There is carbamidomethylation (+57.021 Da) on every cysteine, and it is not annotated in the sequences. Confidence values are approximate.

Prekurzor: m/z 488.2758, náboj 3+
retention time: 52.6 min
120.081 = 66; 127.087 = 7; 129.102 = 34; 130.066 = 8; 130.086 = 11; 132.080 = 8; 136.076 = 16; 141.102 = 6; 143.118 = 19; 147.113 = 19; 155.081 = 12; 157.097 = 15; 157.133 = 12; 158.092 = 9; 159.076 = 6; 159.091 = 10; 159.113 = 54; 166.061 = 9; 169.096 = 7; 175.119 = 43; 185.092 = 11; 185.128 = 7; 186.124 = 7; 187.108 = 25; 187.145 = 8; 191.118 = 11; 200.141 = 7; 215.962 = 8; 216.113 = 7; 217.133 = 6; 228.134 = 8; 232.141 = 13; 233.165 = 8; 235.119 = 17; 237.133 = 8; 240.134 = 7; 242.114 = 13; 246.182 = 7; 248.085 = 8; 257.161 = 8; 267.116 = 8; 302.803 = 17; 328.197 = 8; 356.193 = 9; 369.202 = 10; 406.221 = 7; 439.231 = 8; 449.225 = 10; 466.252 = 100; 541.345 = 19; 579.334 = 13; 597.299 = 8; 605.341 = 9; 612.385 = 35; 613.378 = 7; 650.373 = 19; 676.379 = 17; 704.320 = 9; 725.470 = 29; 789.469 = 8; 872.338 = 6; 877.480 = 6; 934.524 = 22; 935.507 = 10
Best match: VGTTGIGGGLAIPHGR [99%]
Molecular formula: C63H107N21O19 | Theoretical neutral mass: 1461.8052 Da | Share of listed intensity explained: 32% | Bond coverage: 8 of 15 | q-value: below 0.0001 | Measured neutral mass: 1461.806 Da | Residues whose order the peaks leave open: V1-G2, T3-I6, G7-L10
Peaks accounted for: 129.10 [a2], 157.10 [b2], 158.09 [y1-17], 175.12 [y1], 228.13 [internal-GIG], 232.14 [y2], 240.13 [b3-18], 369.20 [y3], 449.23 [y4-17], 466.25 [y4], 579.33 [y5], 650.37 [y6], 934.52 [y10]

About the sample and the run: Species listed for the study: Candida albicans and Proteus mirabilis HI4320. Enzyme used for proteolysis: trypsin. The instrument was Q Exactive HF.